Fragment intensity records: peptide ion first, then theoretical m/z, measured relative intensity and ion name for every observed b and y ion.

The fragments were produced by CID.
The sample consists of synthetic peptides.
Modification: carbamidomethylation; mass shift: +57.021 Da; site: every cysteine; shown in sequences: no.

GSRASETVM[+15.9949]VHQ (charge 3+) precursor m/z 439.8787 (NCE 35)
145.061	1	b2
147.076	34	y1
186.603	1	b4++
230.119	8	b5++
284.135	86	y2
301.162	14	b3
372.199	456	b4
383.204	256	y3
430.203	6	y7++
459.231	325	b5
468.216	193	b9++
473.719	5	y8++
509.237	19	y9++
517.750	37	b10++
530.239	999	y4
586.280	120	b11++
587.288	19	y10++
588.274	155	b6
629.308	168	y5
689.321	119	b7
730.355	61	y6
788.390	33	b8
859.398	3	y7
935.425	3	b9
946.430	1	y8
1017.467	4	y9
1034.494	1	b10

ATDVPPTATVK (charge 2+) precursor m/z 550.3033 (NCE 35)
173.092	17	b2
246.181	8	y2
260.160	1	y5++
288.119	118	b3
347.229	8	y3
357.213	46	y7++
387.187	445	b4
406.747	6	y8++
418.266	11	y4
464.261	30	y9++
484.240	23	b5
514.785	43	y10++
616.366	22	y6
682.341	9	b7
713.419	999	y7
753.378	10	b8
812.488	31	y8
854.425	16	b9
927.515	106	y9
953.494	33	b10

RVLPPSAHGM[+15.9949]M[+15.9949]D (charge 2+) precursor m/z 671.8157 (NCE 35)
256.177	60	b2
281.080	95	y2
347.120	24	y6++
361.221	14	b7++
369.261	867	b3
428.116	82	y3
439.163	36	y8++
458.262	78	b9++
466.314	82	b4
485.137	155	y4
531.779	152	b10++
544.231	123	y10++
563.366	173	b5
605.297	351	b11++
622.196	243	y5
650.398	416	b6
693.233	64	y6
721.436	287	b7
780.265	29	y7
858.494	371	b8
877.318	101	y8
915.516	44	b9
974.371	999	y9
1062.551	46	b10
1087.455	59	y10
1186.523	14	y11
1209.587	10	b11

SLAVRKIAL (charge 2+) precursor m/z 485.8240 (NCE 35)
201.123	423	b2
203.139	188	y2
272.160	207	b3
300.713	4	y5++
316.223	25	y3
328.216	10	b6++
350.247	60	y6++
371.229	338	b4
384.758	666	b7++
385.766	999	y7++
420.277	475	b8++
442.308	209	y8++
444.318	74	y4
527.330	83	b5
600.419	238	y5
655.425	395	b6
699.488	273	y6
768.509	457	b7
770.525	859	y7
839.546	44	b8
883.609	4	y8

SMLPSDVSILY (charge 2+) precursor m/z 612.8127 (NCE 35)
182.081	183	y1
219.080	166	b2
295.165	422	y2
332.164	353	b3
408.249	64	y3
429.217	45	b4
495.281	672	y4
516.249	61	b5
594.350	321	y5
631.276	129	b6
709.377	44	y6
730.344	965	b7
796.409	39	y7
817.376	128	b8
893.461	999	y8
930.460	499	b9
1006.546	41	y9
1043.544	684	b10
1137.586	1	y10

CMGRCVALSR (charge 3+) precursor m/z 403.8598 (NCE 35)
175.119	31	y1
188.121	11	y3++
223.640	14	y4++
253.104	17	b4++
262.151	97	y2
273.174	12	y5++
292.078	77	b2
333.119	63	b5++
349.100	11	b3
353.189	18	y6++
375.235	349	y3
382.654	166	b6++
418.172	90	b7++
431.240	23	y7++
446.272	484	y4
459.751	999	y8++
474.714	22	b8++
505.201	28	b4
518.230	14	b9++
525.271	165	y9++
545.341	42	y5
665.232	21	b5
705.371	12	y6
764.300	13	b6
835.337	10	b7
861.472	1	y7

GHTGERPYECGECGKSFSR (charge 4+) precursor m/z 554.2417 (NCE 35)
175.119	5	y1
177.082	4	b4++
195.088	115	b2
205.113	1	y3++
213.438	2	b6+++
248.629	1	y4++
262.151	7	y2
281.138	1	y7+++
296.135	27	b3
300.144	3	b8+++
312.677	6	y5++
319.654	8	b6++
324.152	2	y8+++
341.188	16	y6++
343.158	5	b9+++
343.159	5	y9+++
353.157	2	b4
368.180	1	b7++
396.501	5	b10+++
396.503	5	y10+++
409.219	24	y3
415.509	5	b11+++
421.203	227	y7++
439.517	3	y11+++
449.712	7	b8++
458.523	4	b12+++
482.199	11	b5
485.724	6	y8++
493.871	3	y12+++
496.251	138	y4
511.866	16	b13+++
514.233	21	b9++
514.235	21	y9++
526.222	30	y13+++
530.874	31	b14+++
573.572	4	b15+++
578.256	42	y14+++
594.249	66	b10++
594.250	66	y10++
602.583	6	b16+++
621.270	36	y15+++
622.759	11	b11++
624.346	23	y5
638.300	14	b6
651.605	5	b17+++
658.772	16	y11++
673.960	999	y17+++
680.616	23	b18+++
681.368	41	y6
687.281	48	b12++
719.646	2	y18+++
735.353	4	b7
740.303	9	y12++
767.296	18	b13++
788.830	68	y13++
795.807	22	b14++
841.398	15	y7
859.854	3	b15++
898.417	2	b8
903.370	1	b16++
959.912	4	y16++
970.441	4	y8
1010.436	1	y17++
1020.420	1	b18++
1027.459	3	b9
1027.463	3	y9
1187.490	1	b10
1187.493	1	y10
1373.554	1	b12
1533.585	1	b13

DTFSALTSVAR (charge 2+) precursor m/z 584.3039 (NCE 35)
175.119	56	y1
217.082	83	b2
246.156	198	y2
345.224	314	y3
359.216	2	y7++
364.150	75	b3
402.732	6	y8++
432.257	794	y4
451.182	183	b4
476.267	428	y9++
522.219	238	b5
526.790	40	y10++
533.304	933	y5
635.304	472	b6
646.388	999	y6
717.425	357	y7
736.351	441	b7
804.457	500	y8
823.383	96	b8
922.452	61	b9
951.526	235	y9
993.489	103	b10

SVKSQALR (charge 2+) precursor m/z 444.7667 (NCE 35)
175.119	94	y1
187.108	37	b2
244.153	19	y4++
287.669	204	y5++
288.203	204	y2
301.169	9	b6++
315.203	44	b3
351.716	999	y6++
357.711	12	b7++
359.240	65	y3
401.251	109	y7++
402.235	51	b4
487.299	107	y4
530.293	25	b5
574.331	704	y5
601.330	13	b6
702.426	330	y6
714.414	71	b7
801.494	8	y7

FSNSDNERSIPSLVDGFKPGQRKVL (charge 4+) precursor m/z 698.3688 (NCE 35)
215.147	3	y5+++
231.170	1	y2
234.154	1	y6+++
235.108	22	b2
258.187	1	y4++
309.203	3	y8+++
322.216	2	y5++
349.151	9	b3
358.226	2	y9+++
359.265	3	y3
377.233	3	y10+++
399.253	13	y7++
436.183	8	b4
448.598	5	y12+++
463.301	12	y8++
475.702	15	b8++
486.293	7	y13+++
515.303	16	y14+++
515.366	16	y4
519.218	24	b9++
536.835	12	y9++
547.654	288	y15+++
551.210	18	b5
565.346	60	y10++
575.760	102	b10++
585.349	30	y16+++
614.360	22	y17+++
622.859	94	y11++
624.286	29	b11++
643.425	57	y5
666.393	116	y18+++
672.393	67	y12++
700.446	1	y6
709.408	11	y19+++
716.683	17	b20+++
724.344	16	b13++
728.935	35	y13++
747.422	32	y20+++
759.370	16	b21+++
772.451	53	y14++
785.764	108	y21+++
794.295	8	b7
797.499	58	y7
811.403	27	b22+++
814.775	230	y22+++
820.978	999	y15++
831.392	22	b15++
852.789	673	y23+++
877.520	15	y16++
881.800	320	y24+++
887.124	43	b24+++
925.594	38	y8
933.437	68	b17++
950.396	29	b8
997.484	11	b18++
1037.428	10	b9
1063.608	1	y19++
1072.663	2	y9
1074.521	2	b20++
1120.629	2	y20++
1129.684	10	y10
1138.551	5	b21++
1150.512	87	b10
1178.143	1	y21++
1216.601	1	b22++
1221.659	1	y22++
1244.711	1	y11
1334.597	1	b12
1343.779	1	y12
1447.681	1	b13
1456.863	1	y13
1661.777	1	b15

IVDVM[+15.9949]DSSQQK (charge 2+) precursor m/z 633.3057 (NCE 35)
213.160	140	b2
275.171	50	y2
289.151	1	y5++
328.187	237	b3
403.230	35	y3
420.182	48	y7++
427.255	94	b4
469.716	43	y8++
490.262	141	y4
527.229	210	y9++
574.291	118	b5
576.764	86	y10++
577.294	212	y5
689.317	94	b6
692.321	310	y6
776.349	59	b7
839.356	582	y7
863.382	25	b8
938.425	196	y8
991.440	82	b9
1053.452	999	y9
1119.499	104	b10
1152.520	28	y10